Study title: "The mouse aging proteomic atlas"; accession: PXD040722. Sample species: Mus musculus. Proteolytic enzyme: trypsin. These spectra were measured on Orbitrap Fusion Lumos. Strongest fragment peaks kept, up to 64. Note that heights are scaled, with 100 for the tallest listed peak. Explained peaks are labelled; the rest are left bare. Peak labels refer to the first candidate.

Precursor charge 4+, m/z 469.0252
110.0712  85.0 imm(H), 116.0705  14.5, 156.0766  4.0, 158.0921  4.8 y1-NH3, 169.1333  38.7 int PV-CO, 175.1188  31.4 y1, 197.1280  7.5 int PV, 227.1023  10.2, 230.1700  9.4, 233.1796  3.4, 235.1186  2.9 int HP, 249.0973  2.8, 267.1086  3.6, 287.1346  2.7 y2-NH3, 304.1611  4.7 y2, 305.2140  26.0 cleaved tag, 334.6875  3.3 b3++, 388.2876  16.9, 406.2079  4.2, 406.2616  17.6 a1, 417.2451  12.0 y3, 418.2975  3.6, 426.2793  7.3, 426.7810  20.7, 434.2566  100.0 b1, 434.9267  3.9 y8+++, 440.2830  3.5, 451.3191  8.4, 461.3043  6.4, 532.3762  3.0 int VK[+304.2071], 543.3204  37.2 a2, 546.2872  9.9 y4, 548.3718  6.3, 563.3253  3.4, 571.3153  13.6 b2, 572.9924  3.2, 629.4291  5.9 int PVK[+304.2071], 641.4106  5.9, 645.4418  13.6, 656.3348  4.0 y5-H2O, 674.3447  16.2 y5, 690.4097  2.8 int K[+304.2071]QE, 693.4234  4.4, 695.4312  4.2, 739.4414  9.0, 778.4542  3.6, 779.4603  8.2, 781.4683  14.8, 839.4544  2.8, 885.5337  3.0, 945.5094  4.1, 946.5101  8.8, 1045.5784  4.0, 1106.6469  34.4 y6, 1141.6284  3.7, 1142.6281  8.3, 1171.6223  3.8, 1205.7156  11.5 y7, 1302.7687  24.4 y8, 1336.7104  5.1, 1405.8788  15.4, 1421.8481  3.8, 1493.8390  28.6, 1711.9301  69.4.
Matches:
  [+304.2071]-EHPVK[+304.2071]QELER (confidence 99%)
Formula: C70[13C]14H139N19[15N]4O24
Cleavages seen: 9 of 9
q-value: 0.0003
Source protein: Nuclear nucleic acid-binding protein C1D (C1d, O35473)
Protein positions: 80-89
Species: Mus musculus
Observed mass: 1872.072 Da
Order taken from the database: none